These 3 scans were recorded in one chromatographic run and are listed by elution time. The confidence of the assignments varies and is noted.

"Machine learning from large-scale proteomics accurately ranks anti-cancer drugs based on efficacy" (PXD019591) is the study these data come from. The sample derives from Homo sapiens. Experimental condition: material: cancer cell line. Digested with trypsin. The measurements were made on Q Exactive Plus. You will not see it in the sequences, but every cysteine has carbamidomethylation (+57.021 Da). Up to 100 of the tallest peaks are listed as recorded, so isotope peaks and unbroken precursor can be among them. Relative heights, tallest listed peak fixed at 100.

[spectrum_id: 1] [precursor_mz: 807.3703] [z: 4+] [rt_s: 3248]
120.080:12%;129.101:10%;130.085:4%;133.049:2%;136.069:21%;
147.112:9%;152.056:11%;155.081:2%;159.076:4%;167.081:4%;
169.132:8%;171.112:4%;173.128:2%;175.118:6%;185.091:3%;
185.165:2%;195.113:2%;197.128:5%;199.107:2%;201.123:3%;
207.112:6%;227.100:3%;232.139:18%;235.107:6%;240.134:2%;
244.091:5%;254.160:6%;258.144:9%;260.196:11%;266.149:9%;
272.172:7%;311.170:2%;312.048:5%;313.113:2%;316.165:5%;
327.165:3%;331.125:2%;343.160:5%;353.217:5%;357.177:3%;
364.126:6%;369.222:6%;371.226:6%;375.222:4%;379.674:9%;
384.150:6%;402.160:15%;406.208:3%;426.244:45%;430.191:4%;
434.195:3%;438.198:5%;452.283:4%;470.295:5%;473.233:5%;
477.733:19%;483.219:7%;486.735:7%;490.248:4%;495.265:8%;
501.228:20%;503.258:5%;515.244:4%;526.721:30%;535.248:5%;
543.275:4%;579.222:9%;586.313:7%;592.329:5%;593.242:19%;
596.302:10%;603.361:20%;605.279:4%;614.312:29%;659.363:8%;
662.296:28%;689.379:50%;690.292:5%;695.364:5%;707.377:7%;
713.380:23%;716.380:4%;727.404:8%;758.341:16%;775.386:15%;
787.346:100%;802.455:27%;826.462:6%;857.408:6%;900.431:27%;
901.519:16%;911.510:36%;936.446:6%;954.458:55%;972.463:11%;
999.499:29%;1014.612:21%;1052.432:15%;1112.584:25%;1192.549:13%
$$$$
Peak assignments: immonium F (120.080), y1 (175.118), a2 (207.112), y2 (232.139), b2 (235.107), b3-H2O (316.165), int. PQT (327.165), int. PGTS (343.160), int. PVS[+79.9663] (364.126), y8-H3PO4 2+ (379.674), y4 (434.195), y10-H3PO4 2+ (477.733), y10 2+ (526.721), y5 (535.248), b5 (603.361), b13-H3PO4 2+ (716.380), y8-H3PO4 (758.341), b15 2+ (857.408), b8-H3PO4 (911.510), y10-H3PO4 (954.458), y10 (1052.432)
Possible identities:
- FSVIRPQT[+79.9663]PPPQTPSSCLTPVS[+79.9663]PGTSDGR: 0.45
- FSVIRPQTPPPQTPSSCLT[+79.9663]PVS[+79.9663]PGTSDGR: 0.25
- FSVIRPQTPPPQTPSS[+79.9663]CLTPVS[+79.9663]PGTSDGR: 0.10
- FSVIRPQTPPPQT[+79.9663]PSSCLTPVS[+79.9663]PGTSDGR: 0.05
Source protein: Structure-specific endonuclease subunit SLX4 (SLX4, Q8IY92)
Species: Homo sapiens

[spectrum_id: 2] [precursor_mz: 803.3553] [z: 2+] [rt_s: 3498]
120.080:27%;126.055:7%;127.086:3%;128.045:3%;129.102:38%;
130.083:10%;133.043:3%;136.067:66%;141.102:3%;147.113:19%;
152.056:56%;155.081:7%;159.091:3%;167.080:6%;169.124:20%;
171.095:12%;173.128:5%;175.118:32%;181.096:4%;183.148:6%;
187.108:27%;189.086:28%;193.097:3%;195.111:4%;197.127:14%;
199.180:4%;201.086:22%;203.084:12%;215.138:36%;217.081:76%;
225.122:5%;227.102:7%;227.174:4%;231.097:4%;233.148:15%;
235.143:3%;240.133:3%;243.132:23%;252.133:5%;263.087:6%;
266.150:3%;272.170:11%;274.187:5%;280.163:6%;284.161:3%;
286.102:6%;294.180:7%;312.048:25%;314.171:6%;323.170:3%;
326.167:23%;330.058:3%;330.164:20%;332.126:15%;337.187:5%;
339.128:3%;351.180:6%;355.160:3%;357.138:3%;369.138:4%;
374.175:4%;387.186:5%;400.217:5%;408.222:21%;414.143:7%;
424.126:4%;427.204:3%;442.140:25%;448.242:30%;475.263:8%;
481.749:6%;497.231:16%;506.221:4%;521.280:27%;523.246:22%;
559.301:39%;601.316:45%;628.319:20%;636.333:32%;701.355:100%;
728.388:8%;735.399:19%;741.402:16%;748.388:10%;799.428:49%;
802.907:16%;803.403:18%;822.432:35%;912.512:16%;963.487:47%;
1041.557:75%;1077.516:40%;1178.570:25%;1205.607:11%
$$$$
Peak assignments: immonium F (120.080), y1-H2O (129.102), y1-NH3 (130.083), y1 (147.113), a2 (189.086), b2 (217.081), y2 (294.180), b3 (330.164), y3 (408.222), y9-H3PO4 2+ (481.749), y4-NH3 (506.221), y4 (523.246), y5 (636.333), y6 (735.399), y7 (822.432), y10-H3PO4 (1077.516), y11-H3PO4 (1178.570)
Possible identities:
- SELTDS[+79.9663]ASVLDNFK: 0.90
- SELT[+79.9663]DSASVLDNFK: 0.05
Modified residues: phosphorylation on S6
Calculated mass: 1604.6971 Da
Source protein: Striatin (STRN, O43815)
Species: Homo sapiens

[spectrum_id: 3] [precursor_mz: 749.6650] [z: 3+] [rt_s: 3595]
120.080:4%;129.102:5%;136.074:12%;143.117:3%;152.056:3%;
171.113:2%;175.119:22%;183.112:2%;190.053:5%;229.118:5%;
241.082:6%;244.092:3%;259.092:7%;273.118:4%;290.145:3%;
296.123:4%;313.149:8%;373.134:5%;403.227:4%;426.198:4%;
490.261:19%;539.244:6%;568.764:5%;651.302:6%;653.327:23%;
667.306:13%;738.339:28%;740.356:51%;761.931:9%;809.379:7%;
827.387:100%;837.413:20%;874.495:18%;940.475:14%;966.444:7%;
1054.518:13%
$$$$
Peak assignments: immonium Y (136.074), int. AV-CO (143.117), int. AV (171.113), y1 (175.119), int. VE (229.118), int. EE-H2O (241.082), int. EN (244.092), int. EE (259.092), y2-NH3 (273.118), y2 (290.145), b4-H3PO4 (313.149), int. EEN (373.134), y3 (403.227), int. PEQA (426.198), y4 (490.261), b6-H3PO4 (539.244), y5 (653.327), b7-H3PO4 (667.306), b8-H3PO4 (738.339), y6 (740.356), y7-H2O (809.379), y7 (827.387), b9-H3PO4 (837.413), y8 (940.475), b10-H3PO4 (966.444), y9 (1054.518)
Possible identities:
- VSGS[+79.9663]PEQAVEENLSSYSLDR: 0.80
- VS[+79.9663]GSPEQAVEENLSSYSLDR: 0.15
Source protein: Transforming acidic coiled-coil-containing protein 3 (TACC3, Q9Y6A5)
Species: Homo sapiens